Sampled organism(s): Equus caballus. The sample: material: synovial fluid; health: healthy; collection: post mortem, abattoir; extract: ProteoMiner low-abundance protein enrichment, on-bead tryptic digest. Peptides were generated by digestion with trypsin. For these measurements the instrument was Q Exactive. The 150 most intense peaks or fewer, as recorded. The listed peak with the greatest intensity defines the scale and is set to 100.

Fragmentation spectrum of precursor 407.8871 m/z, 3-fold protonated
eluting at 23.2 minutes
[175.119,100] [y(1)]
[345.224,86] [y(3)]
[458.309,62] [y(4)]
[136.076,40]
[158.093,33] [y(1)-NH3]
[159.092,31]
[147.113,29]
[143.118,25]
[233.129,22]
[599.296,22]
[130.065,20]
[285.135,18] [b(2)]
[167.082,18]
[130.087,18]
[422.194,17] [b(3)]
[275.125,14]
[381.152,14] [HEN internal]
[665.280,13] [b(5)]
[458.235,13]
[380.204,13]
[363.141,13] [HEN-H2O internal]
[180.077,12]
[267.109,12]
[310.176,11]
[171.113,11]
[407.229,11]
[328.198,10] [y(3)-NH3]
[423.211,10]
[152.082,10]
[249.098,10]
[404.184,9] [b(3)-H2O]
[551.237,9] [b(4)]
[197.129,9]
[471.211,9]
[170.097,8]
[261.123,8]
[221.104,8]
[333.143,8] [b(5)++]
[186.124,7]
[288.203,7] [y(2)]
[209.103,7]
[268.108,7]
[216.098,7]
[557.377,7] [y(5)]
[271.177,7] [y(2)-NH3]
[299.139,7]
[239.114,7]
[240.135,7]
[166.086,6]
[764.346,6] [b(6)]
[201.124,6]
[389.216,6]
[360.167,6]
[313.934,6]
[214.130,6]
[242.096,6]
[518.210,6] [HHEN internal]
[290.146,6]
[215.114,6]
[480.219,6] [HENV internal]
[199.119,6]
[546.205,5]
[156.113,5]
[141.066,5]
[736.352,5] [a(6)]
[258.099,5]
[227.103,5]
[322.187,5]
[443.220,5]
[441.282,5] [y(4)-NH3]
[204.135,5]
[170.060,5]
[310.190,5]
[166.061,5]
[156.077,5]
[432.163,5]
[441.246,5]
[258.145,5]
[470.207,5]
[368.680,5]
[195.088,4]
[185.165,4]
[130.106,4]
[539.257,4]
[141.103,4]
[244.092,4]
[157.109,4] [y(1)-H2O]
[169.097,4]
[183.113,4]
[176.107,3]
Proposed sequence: FHHENVIGIR [very high]
Mods: none
Theoretical neutral mass: 1220.6414 Da
Precursor error: -1.6 ppm
Intensity explained: 42%
Bond coverage: 8 of 9
Source protein: Mitogen-activated protein kinase (MAPK3, F7C0M6)
Location: 98-107
Protein's organism: Equus caballus
Measured neutral mass: 1220.639 Da
Residues the ladder does not order: F1-H2